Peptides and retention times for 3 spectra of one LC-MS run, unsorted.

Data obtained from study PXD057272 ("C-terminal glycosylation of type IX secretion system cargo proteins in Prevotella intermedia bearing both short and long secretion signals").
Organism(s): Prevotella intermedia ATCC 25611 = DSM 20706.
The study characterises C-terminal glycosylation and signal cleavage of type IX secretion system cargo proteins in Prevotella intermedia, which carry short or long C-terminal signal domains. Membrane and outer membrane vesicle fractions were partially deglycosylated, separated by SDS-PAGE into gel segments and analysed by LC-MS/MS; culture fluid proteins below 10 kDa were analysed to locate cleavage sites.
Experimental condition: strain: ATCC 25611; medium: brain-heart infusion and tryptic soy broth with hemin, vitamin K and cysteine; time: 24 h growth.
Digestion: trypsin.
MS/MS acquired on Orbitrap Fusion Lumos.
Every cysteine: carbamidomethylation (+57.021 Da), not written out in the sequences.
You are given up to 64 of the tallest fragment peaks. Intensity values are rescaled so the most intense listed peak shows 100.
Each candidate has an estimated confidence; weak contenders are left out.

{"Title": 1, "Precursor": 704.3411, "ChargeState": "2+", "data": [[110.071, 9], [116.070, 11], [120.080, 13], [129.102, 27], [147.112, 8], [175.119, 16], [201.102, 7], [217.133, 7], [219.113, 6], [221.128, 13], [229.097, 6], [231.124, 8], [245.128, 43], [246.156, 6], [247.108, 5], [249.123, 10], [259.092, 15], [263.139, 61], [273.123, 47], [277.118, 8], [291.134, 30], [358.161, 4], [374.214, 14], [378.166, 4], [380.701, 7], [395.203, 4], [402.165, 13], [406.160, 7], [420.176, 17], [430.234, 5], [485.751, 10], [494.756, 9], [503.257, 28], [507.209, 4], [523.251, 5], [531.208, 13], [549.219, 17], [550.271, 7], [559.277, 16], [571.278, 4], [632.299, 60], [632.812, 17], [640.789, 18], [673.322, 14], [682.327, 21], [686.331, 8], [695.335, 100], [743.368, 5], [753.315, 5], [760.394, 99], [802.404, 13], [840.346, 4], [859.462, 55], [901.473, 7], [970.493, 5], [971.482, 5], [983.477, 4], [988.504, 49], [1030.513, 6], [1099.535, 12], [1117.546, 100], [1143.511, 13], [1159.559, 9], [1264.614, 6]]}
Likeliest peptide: (+42.01)-TFEEVKEEQAR (85%)
Ion assignments:
116.07  a1
120.08  imm F
175.12  y1
246.16  y2
249.12  int. FE-CO
259.09  int. EE
263.14  a2
273.12  b2-H2O
277.12  int. FE
291.13  b2
358.16  int. EEV
374.21  y3
380.70  y6^2
402.17  b3-H2O
406.16  int. FEE
420.18  b3
430.23  y7^2
485.75  y8-H2O^2
494.76  y8^2
503.26  y4
531.21  b4-H2O
549.22  b4
550.27  y9-H2O^2
559.28  y9^2
632.30  y5
632.81  y10^2
695.34  precursor-H2O^2
743.37  y6-NH3
760.39  y6
859.46  y7
970.49  y8-H2O
971.48  y8-NH3
988.50  y8
1099.54  y9-H2O
1117.55  y9
1264.61  y10
tR = 27.4 min

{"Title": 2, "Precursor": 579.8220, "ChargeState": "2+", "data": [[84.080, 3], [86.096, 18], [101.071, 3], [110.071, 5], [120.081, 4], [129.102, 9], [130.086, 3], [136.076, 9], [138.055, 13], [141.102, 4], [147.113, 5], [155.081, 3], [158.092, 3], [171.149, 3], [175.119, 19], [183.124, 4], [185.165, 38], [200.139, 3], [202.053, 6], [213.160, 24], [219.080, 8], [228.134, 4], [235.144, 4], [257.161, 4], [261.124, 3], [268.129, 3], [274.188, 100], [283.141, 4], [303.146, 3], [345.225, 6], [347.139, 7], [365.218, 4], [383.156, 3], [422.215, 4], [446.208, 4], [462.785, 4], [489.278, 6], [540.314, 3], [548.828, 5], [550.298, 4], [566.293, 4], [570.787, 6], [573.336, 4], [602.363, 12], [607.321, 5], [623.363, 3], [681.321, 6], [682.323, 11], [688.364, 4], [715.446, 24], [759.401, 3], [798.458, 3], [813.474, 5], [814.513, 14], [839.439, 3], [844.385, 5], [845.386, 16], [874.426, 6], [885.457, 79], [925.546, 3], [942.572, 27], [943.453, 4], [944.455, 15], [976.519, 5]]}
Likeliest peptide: (+26.02)-RANAIAFDVR (85%)
Ion assignments:
86.10  imm L/I
120.08  imm F
158.09  y1-NH3
175.12  y1
183.12  b1
257.16  y2-NH3
274.19  y2
422.22  b4-NH3
607.32  y5
623.36  b6
885.46  b8
976.52  y9
tR = 33.4 min

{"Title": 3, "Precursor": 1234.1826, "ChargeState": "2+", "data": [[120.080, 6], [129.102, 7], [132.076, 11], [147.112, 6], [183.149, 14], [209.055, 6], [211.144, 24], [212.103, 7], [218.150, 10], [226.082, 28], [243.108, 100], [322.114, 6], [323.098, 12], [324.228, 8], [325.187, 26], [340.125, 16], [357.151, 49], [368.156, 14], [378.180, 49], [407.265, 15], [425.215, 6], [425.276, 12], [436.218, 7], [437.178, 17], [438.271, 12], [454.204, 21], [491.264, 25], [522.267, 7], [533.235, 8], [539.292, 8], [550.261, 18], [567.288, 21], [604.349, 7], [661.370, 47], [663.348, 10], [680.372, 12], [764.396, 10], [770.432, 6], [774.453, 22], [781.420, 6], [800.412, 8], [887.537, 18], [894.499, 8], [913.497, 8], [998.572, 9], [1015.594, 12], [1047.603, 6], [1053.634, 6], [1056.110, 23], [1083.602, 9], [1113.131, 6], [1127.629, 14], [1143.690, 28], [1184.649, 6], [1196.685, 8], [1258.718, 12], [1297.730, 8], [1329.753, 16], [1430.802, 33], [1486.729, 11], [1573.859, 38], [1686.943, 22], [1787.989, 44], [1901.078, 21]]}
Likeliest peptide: NQNPIITLE(+14.02)TADKQLLGLICAK (90%)
Ion assignments:
129.10  y1-H2O
147.11  y1
183.15  int. PI-CO
211.14  int. PI
212.10  int. NP
218.15  y2
226.08  b2-NH3
243.11  b2
324.23  int. PII
325.19  int. NPI
340.13  b3-NH3
357.15  b3
378.18  y3
425.28  int. PIIT
437.18  b4-NH3
438.27  int. NPII
454.20  b4
491.26  y4
539.29  a5
550.26  b5-NH3
567.29  b5
604.35  y5
661.37  y6
663.35  b6-NH3
680.37  b6
764.40  b7-NH3
774.45  y7
781.42  b7
887.54  y8
894.50  b8
998.57  y9-NH3
1015.59  y9
1047.60  y19-NH3^2
1056.11  y19^2
1113.13  y20^2
1143.69  y10
1258.72  y11
1329.75  y12
1430.80  y13
1573.86  y14
1686.94  y15
1787.99  y16
1901.08  y17
tR = 58.6 min